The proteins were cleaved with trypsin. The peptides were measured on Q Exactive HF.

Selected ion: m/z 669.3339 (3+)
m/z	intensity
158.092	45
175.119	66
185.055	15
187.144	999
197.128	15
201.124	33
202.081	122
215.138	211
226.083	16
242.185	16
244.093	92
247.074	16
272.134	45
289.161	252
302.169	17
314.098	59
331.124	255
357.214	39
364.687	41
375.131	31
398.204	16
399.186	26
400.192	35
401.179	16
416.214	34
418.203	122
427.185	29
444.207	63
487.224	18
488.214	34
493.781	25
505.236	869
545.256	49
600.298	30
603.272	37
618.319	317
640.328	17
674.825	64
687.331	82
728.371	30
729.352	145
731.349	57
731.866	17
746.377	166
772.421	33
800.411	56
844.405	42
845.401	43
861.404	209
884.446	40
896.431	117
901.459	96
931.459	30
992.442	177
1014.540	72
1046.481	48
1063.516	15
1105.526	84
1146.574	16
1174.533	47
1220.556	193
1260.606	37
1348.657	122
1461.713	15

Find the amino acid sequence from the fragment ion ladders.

Taking the precursor at m/z 669.3339 with its charge of 3+, we get a neutral mass of 2004.980 Da.

Here is the y series, read from the C-terminus and starting from water plus a proton (19.018):
y1 175.119: +156.101 = R
y? 289.161: +114.042 = perhaps N, or G + G
y? 418.203: +129.042 = E
y? 505.236: +87.033 = S
y? 618.319: +113.083 = L/I
y? 746.377: +128.058 = Q
y? 861.404: +115.027 = D
y? 992.442: +131.038 = M
y? 1105.526: +113.084 = L/I
y? 1220.556: +115.030 = D
y? 1348.657: +128.101 = K
Gap between the last y ion and the whole peptide (MH+): 657.33 = a stretch that the mass alone does not identify

b series from the N-terminal end, starting value H+ (1.007):
b? 416.214: +415.207 = a stretch that the mass alone does not identify
b? 545.256: +129.042 = E
b? 901.459: +356.203 = a stretch that the mass alone does not identify
b? 1014.540: +113.081 = L/I
b? 1260.606: +246.066 = possibly D + M

b 545.256 plus y 1348.657 differs from the neutral mass plus two protons by 113.08 = L/I

That gives <gap 415.207>ELKDLMDQLSE<gap 114.042>R; these steps do not settle the rest. L is written for L/I.

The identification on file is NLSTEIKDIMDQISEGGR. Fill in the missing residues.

415.207 = NLST (calculated 415.207)
114.042 = GG (calculated 114.043)
Calculated mass 2004.979 Da; observed 2004.980 Da.

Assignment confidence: high
Peak labels:
505.236  y5
618.319  y6
331.124  internal SEGG
289.161  y3
861.404  y8
1220.556  y11
992.442  y9
746.377  y7
729.352  y7-NH3
1348.657  y12
418.203  y4
901.459  b8
244.093  internal DQ
1105.526  y10
1014.540  b9
175.119  y1
674.825  y12^2+
444.207  internal DQIS
545.256  b5
272.134  y3-NH3
158.092  y1-NH3
364.687  y7-H2O^2+
357.214  internal IKD
1260.606  b11
400.192  y4-H2O
488.214  y5-NH3
416.214  b4
201.124  internal LS
375.131  internal MDQ
728.371  y7-H2O
399.186  b4-NH3
487.224  y5-H2O
302.169  internal LST
640.328  b6-H2O
398.204  b4-H2O
401.179  y4-NH3
247.074  internal MD
242.185  internal IK